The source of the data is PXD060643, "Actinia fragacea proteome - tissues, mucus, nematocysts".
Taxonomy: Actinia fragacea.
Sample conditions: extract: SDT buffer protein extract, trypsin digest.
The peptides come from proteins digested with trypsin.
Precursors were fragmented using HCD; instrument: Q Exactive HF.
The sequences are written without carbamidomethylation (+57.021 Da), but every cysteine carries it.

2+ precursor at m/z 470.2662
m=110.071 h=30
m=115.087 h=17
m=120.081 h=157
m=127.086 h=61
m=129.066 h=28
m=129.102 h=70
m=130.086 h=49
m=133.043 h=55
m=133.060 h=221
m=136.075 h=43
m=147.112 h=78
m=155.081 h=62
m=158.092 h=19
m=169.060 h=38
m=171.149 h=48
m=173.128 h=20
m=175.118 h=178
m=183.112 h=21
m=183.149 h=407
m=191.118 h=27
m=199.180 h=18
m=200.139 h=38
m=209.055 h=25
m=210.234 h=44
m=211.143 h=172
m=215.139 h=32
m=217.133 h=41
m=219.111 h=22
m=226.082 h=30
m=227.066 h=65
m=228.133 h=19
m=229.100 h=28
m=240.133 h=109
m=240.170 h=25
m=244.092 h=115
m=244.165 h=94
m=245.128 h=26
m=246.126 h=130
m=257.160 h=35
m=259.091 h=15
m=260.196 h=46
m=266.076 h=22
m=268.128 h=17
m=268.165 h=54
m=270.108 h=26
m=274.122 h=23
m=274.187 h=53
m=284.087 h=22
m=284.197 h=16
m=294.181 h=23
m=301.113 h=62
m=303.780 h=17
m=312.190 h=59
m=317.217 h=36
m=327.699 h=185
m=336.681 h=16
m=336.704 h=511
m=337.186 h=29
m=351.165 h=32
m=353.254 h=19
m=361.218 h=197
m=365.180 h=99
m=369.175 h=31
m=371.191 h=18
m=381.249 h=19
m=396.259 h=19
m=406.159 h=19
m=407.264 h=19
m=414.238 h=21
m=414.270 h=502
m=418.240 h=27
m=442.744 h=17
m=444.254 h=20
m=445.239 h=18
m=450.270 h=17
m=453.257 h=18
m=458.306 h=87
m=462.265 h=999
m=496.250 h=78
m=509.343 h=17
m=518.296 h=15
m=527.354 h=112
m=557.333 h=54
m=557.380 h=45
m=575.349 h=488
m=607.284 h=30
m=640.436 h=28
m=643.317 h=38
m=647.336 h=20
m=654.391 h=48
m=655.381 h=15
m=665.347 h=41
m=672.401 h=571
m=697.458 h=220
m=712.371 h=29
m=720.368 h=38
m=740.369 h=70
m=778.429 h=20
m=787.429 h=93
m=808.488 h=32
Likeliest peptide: (pyro)-QGVPLTSVR
How sure: secure
Chemical formula: C41H70N12O13
Calculated mass: 938.5185 Da
Matched intensity: 53%
Bond coverage: 7 of 8
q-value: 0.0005
Stretches of unproven order: Q1-G2
Peak assignments:
462.265 y4
672.401 y6
336.704 y6^2+
575.349 y5
183.149 internal PL-CO
361.218 y3
327.699 y6-H2O^2+
175.118 y1
211.143 internal PL
240.133 a3
365.180 b4
312.190 internal PLT
557.333 y5-H2O
274.187 y2
654.391 y6-H2O
169.060 b2
257.160 y2-NH3
215.139 internal LT
337.186 a4
294.181 internal PLT-H2O
444.254 y4-H2O
158.092 y1-NH3
445.239 y4-NH3
268.128 b3
655.381 y6-NH3
Probably mixed in: DQGIIPGIK, charge 2, m/z 470.78; its peaks: y1 147.112, b2 244.092, y2 260.196, b3 301.113, y3 317.217, y4 414.270, y5 527.354, y6 640.436, y7 697.458